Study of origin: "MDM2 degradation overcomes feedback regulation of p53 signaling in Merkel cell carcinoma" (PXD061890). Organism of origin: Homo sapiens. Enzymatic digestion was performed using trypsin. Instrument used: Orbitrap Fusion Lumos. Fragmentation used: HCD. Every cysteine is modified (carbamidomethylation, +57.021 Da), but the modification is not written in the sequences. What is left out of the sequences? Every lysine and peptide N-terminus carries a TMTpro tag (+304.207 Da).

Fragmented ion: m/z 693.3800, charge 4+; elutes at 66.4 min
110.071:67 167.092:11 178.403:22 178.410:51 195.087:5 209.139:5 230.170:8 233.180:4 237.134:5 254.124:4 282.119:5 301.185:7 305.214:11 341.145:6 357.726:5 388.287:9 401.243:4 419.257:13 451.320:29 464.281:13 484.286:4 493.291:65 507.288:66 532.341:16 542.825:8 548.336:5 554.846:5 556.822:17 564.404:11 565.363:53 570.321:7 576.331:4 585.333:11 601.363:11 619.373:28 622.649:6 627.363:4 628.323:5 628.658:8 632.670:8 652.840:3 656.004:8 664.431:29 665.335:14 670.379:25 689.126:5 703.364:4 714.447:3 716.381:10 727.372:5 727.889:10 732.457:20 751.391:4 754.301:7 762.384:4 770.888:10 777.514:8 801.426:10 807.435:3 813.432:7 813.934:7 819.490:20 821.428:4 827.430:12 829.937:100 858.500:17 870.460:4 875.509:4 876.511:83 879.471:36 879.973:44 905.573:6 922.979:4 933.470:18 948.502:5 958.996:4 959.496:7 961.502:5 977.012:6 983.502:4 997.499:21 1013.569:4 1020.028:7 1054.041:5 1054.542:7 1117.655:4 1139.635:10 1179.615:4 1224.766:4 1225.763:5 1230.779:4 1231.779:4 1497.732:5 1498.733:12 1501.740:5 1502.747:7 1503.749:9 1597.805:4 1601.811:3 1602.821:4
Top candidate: NLSLSGHVGFDSLPDQLVNK + a sodium ion in place of a proton (+21.982 Da) (site open) [fairly confident]
Precursor neutral mass: 2769.491 Da
Peak identities: 110.07: imm H; 167.09: int GH-CO; 195.09: int GH; 209.14: int HV-CO; 237.13: int HV; 282.12: int SGH; 305.21: cleaved tag; 419.26: b1; 451.32: y1; 507.29: b7^2+; 532.34: b2; 548.34: y2-NH3; 556.82: b8^2+; 565.36: y2; 570.32: y7^2+; 576.33: b9-H2O^2+; 585.33: b9^2+; 601.36: b3-H2O; 619.37: b3; 664.43: y3; 670.38: y9^2+; 689.13: p-NH3^4+; 714.45: b4-H2O; 716.38: b11^2+; 727.89: y10^2+; 732.46: b4; 777.51: y4; 801.43: y11^2+; 807.44: b13-H2O^2+; 819.49: b5; 821.43: y12-NH3^2+; 829.94: y12^2+; 858.50: b6-H2O; 870.46: y13-H2O^2+; 876.51: b6; 879.47: y13^2+; 879.97: y13^2+ 13C; 905.57: y5; 933.47: b15^2+; 997.50: b16^2+; 1013.57: b7; 1020.03: y16^2+; 1054.04: b17^2+; 1054.54: b17^2+ 13C; 1139.64: y7